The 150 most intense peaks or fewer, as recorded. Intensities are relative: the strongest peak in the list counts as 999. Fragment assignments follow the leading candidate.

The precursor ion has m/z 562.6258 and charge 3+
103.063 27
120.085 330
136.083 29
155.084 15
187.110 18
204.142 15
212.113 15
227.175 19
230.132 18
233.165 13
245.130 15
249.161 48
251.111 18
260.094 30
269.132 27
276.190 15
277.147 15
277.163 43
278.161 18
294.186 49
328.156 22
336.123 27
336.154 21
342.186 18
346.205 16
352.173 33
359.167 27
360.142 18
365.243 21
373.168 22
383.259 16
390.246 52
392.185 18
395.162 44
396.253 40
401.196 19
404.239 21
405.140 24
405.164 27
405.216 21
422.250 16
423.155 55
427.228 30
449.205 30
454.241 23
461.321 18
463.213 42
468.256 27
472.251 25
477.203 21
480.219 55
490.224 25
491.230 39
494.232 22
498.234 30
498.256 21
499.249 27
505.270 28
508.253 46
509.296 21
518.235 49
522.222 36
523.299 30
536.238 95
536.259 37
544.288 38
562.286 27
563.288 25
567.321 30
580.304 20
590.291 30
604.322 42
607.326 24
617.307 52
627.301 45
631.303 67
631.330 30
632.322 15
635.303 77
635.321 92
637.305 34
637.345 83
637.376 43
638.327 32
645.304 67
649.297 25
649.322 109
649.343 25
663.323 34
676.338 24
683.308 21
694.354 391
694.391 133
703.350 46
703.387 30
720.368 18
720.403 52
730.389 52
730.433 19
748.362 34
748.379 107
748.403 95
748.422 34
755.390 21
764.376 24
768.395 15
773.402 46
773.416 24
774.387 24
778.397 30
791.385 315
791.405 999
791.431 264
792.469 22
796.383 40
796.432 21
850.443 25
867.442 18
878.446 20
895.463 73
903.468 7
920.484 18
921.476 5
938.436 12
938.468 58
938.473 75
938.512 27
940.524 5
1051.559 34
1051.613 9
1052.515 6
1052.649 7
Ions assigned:
- 294.186: y2
- 422.250: y3
- 523.299: y4
- 580.304: y5
- 637.345: y6
- 694.354: y7
- 791.405: y8
- 938.473: y9
- 1051.559: y10
- 187.110: b2
- 359.167: b4
- 522.222: b5
- 635.303: b6
- 748.379: b7
- 895.463: b8
- 277.163: y2-NH3
- 405.216: y3-NH3
- 505.270: y4-H2O
- 676.338: y7-H2O
- 773.402: y8-H2O
- 774.387: y8-NH3
- 920.484: y9-H2O
- 921.476: y9-NH3
- 617.307: b6-H2O
- 730.389: b7-H2O
- 494.232: a5
- 720.403: a7
- 336.123: int(GDY)
- 390.246: int(YLL)
- 392.185: int(DYL)
- 423.155: int(SGDY)
- 449.205: int(GDYL)
- 498.234: int(PGGGTQ)
- 278.161: y2-NH3 isotope
Plausible peptides:
#1 VSGDYLLFPGGGTQFK	confident
Calculated monoisotopic mass: 1684.8461 Da | Matched intensity: 41% | Bonds covered: 12 of 15 | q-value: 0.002 | Precursor neutral mass: 1684.856 Da | Residues the ladder does not order: V1-S2, G3-D4, F15-K16

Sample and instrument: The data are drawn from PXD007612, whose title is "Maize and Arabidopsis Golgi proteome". The study's record names Arabidopsis thaliana and Zea mays. Protease used: trypsin. Instrument of acquisition: TripleTOF 5600.